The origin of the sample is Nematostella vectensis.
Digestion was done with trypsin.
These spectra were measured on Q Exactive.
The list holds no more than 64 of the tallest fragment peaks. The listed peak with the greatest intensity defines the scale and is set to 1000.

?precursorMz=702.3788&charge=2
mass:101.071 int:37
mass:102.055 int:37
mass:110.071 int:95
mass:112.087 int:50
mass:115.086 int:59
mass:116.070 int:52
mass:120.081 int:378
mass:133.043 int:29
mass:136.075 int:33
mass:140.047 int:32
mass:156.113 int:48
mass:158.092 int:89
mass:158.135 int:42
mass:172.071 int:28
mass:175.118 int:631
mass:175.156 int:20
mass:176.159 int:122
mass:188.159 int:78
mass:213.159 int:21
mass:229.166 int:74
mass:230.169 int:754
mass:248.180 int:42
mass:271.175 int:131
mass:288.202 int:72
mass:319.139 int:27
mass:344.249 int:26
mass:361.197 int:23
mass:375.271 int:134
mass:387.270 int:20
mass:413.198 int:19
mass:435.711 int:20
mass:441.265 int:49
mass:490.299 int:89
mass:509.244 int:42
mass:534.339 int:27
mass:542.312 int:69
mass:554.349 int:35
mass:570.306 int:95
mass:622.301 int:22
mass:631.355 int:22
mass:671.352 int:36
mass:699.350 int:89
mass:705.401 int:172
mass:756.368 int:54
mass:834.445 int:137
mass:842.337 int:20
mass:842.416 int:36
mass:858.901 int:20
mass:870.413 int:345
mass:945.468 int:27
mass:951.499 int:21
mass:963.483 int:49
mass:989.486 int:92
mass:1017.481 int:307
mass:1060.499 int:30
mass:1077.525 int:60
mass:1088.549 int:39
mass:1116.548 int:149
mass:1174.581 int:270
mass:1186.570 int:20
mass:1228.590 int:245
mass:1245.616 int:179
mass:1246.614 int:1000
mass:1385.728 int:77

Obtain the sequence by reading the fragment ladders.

With m/z 702.3788 and charge 2+, the precursor has a neutral mass of 1402.743 Da.

y ladder (C-terminus first), start = water + proton (19.018):
y1 175.118: +156.100 = R
y2 288.202: +113.084 = L/I
y3 387.270: +99.068 = V
y4 534.339: +147.069 = F
y6 705.401: +171.062 = tentatively G + N, order unknown
y7 834.445: +129.044 = E
y8 963.483: +129.038 = E
y9 1077.525: +114.042 = N
From the last y ion to the whole peptide (MH+): 326.23 = P with the terminal +229.16

From a start of one proton (1.007), the b ions read from the N-terminal end:
b2 441.265: +440.258 = tentatively N + P, after taking off the terminal +229.16, order unknown
b3 570.306: +129.041 = E
b4 699.350: +129.044 = E
b5 756.368: +57.018 = G
b6 870.413: +114.045 = N
b7 1017.481: +147.068 = F
b8 1116.548: +99.067 = V
Taking water and the last b ion from MH+ leaves 269.19 = tentatively L/I + R, order unknown

Peptide: (+229.16)-PNEEGNFVLR | calculated mass: 1402.741 Da. Caveat: nothing in these steps tells L from I.

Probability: 0.99
Assigned peaks: E immonium = 102.055, R-NH3 immonium = 112.087, F immonium = 120.081, y1-NH3 = 158.092, internal GN = 172.071, y1 = 175.118, internal VL = 213.159, cleaved tag = 230.169, y2-NH3 = 271.175, y2 = 288.202, internal GNF = 319.139, y3 = 387.270, b2 = 441.265, y4 = 534.339, a3 = 542.312, b3 = 570.306, y5-NH3 = 631.355, a4 = 671.352, b4 = 699.350, y6 = 705.401, b5 = 756.368, y7 = 834.445, a6 = 842.416, b6 = 870.413, y8-H2O = 945.468, y8 = 963.483, a7 = 989.486, b7 = 1017.481, y9-NH3 = 1060.499, y9 = 1077.525, a8 = 1088.549, b8 = 1116.548